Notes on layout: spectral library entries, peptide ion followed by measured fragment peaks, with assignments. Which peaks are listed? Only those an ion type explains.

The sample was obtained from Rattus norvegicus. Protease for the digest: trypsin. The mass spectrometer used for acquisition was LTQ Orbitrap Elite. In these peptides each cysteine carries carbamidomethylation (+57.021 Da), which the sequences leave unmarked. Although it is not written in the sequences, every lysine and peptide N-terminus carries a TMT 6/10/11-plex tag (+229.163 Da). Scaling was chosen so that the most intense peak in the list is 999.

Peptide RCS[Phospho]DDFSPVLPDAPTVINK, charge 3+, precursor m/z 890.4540
230.170[999] [tag ion]
900.571[979] [y6]
580.226[879] [b7-H2O++]
490.319[837] [y2]
603.403[828] [y3]
1183.689[743] [y9]
376.276[654] [y1]
687.292[533] [b9++]
213.087[410] [int. PD]
472.181[377] [b5++]
702.471[376] [y4]
284.124[357] [int. PDA]
971.609[346] [y7]
169.134[282] [int. PV-CO]
628.751[267] [b8-H2O++]
589.230[265] [b7++]
588.768[245] [b8-H3PO4++]
197.128[243] [int. PV]
638.301[236] [b9-H3PO4++]
803.519[229] [y5]
1159.443[203] [b7-H2O]
423.194[190] [b5-H3PO4++]
450.790[188] [y6++]
199.108[185] [int. PT]
540.243[180] [b7-H3PO4++]
280.166[180] [int. PTV-H2O]
637.758[179] [b8++]
120.081[167] [F immonium]
181.097[163] [int. PT-H2O]
545.716[152] [b6++]
298.176[150] [int. PTV]
694.846[145] [b10-H3PO4++]
845.376[141] [b5-H3PO4]
1086.638[140] [y8]
185.092[135] [int. SP]
943.352[129] [b5]
171.113[117] [int. PT-CO]
1388.688[115] [b10-H3PO4]
743.834[113] [b10++]
414.667[111] [b4++]
1275.602[104] [b9-H3PO4]
1079.476[102] [b7-H3PO4]
386.274[88] [b1]
310.213[86] [int. PVL]
167.081[84] [int. SP-H2O]
P(correct): 99%

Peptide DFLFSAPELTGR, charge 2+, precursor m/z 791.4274
230.170[999] [tag ion]
345.197[745] [b1]
175.119[551] [y1]
605.350[387] [b3]
977.524[301] [y9]
492.269[295] [b2]
839.464[220] [b5]
120.081[207] [F immonium]
910.505[206] [b6]
1090.615[206] [y10]
446.275[205] [y4]
672.376[192] [y6]
464.275[174] [a2]
577.360[160] [a3]
830.453[160] [y8]
655.348[154] [y6-NH3]
158.093[151] [y1-NH3]
340.188[138] [int. PEL]
1237.689[133] [y11]
P(correct): 99%

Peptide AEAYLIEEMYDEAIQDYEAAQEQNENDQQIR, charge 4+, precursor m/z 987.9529
777.430[999] [b5]
664.347[528] [b4]
890.514[436] [b6]
136.075[386] [Y immonium]
1148.598[385] [b8]
1019.555[273] [b7]
175.118[251] [y1]
544.318[220] [y4]
259.091[218] [int. EE]
102.054[163] [E immonium]
1016.471[148] [y8]
479.176[148] [int. YDEA]
245.075[147] [int. DE]
230.169[147] [tag ion]
1279.642[146] [b9]
243.133[145] [int. IE]
244.092[133] [int. QD]
279.096[132] [int. YD]
316.112[132] [int. DEA]
1401.630[130] [y11]
501.283[123] [b3]
773.384[118] [y6]
408.138[111] [int. YDE]
104.052[108] [M immonium]
902.430[97] [y7]
1127.506[93] [y9-NH3]
410.138[87] [int. MYD]
101.070[83] [Q immonium]
372.176[81] [int. IEE]
293.112[78] [int. YE]
536.200[74] [int. QDYE]
288.202[74] [y2]
241.081[74] [int. EE-H2O]
416.262[70] [y3]
390.130[68] [int. EEM]
242.149[68] [int. IQ]
430.249[66] [b2]
659.352[62] [y5]
428.214[56] [int. AIQD]
364.150[52] [int. EAY]
251.102[52] [int. YD-CO]
407.156[48] [int. QDY]
P(correct): 99%

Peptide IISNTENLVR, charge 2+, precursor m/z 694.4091
230.170[999] [tag ion]
175.119[328] [y1]
343.254[260] [b1]
315.259[206] [a1]
1045.563[187] [y9]
1001.546[152] [b7]
932.480[133] [y8]
501.315[100] [y4]
456.338[96] [b2]
887.505[78] [b6]
657.412[68] [b4]
758.463[63] [b5]
158.092[57] [y1-NH3]
257.161[46] [y2-NH3]
543.371[40] [b3]
484.287[39] [y4-NH3]
1114.629[34] [b8]
428.343[33] [a2]
102.055[32] [E immonium]
112.087[32] [R-NH3 immonium]
P(correct): 99%

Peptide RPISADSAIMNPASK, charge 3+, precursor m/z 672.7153
631.398[999] [y4]
514.290[786] [b8++]
463.308[583] [y2]
230.170[470] [tag ion]
570.832[467] [b9++]
1027.573[462] [b8]
376.276[361] [y1]
534.345[344] [y3]
435.256[342] [b6++]
478.772[332] [b7++]
745.442[240] [y5]
316.202[213] [y4++]
999.577[202] [a8]
1112.664[196] [a9]
1140.659[175] [b9]
876.481[173] [y6]
636.353[144] [b10++]
869.504[136] [b6]
104.053[130] [M immonium]
693.376[112] [b11++]
956.536[103] [b7]
1385.748[100] [b11]
169.097[88] [int. PA]
141.102[86] [int. PA-CO]
1243.699[77] [a10]
505.287[76] [b8-H2O++]
1271.697[63] [b10]
469.768[62] [b7-H2O++]
728.414[59] [y5-NH3]
246.091[56] [int. MN]
1010.552[49] [b8-NH3]
386.271[38] [b1]
307.197[38] [y4-H2O++]
212.103[35] [int. NP]
P(correct): 99%